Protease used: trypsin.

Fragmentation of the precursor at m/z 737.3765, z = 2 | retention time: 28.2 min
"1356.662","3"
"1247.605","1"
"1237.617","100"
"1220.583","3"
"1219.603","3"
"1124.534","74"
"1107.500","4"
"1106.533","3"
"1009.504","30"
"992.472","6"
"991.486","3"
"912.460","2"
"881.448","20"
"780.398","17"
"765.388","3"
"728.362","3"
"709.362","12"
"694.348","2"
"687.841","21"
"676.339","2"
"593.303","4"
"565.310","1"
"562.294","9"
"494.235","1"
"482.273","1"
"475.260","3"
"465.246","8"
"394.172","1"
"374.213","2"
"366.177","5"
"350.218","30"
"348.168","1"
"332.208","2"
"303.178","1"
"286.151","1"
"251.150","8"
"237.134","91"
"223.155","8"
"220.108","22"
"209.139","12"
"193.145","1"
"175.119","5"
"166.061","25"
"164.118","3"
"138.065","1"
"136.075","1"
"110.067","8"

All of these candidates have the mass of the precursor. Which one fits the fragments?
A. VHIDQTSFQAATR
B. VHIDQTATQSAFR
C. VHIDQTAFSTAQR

C, that is, VHIDQTAFSTAQR. The b and y ion matches total 12 for A, 14 for B and 19 for C.

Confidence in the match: 0.99
Marked peaks: 175.119 y1 +R, 303.178 y2 +Q, 374.213 y3 +A, 475.260 y4 +T, 562.294 y5 +S, 709.362 y6 +F, 780.398 y7 +A, 881.448 y8 +T, 1009.504 y9 +Q, 1124.534 y10 +D, 1237.617 y11 +I, 687.841 y12++ +H, 237.134 b2 +VH, 350.218 b3 +I, 465.246 b4 +D, 593.303 b5 +Q, 694.348 b6 +T, 765.388 b7 +A, 912.460 b8 +F, 286.151 y2-NH3, 991.486 y9-H2O, 992.472 y9-NH3, 1107.500 y10-NH3, 1219.603 y11-H2O, 1220.583 y11-NH3, 1356.662 y12-H2O, 332.208 b3-H2O, 676.339 b6-H2O, 209.139 a2, 565.310 a5, 223.155 int HI-CO, 251.150 int HI, 366.177 int HID, 494.235 int HIDQ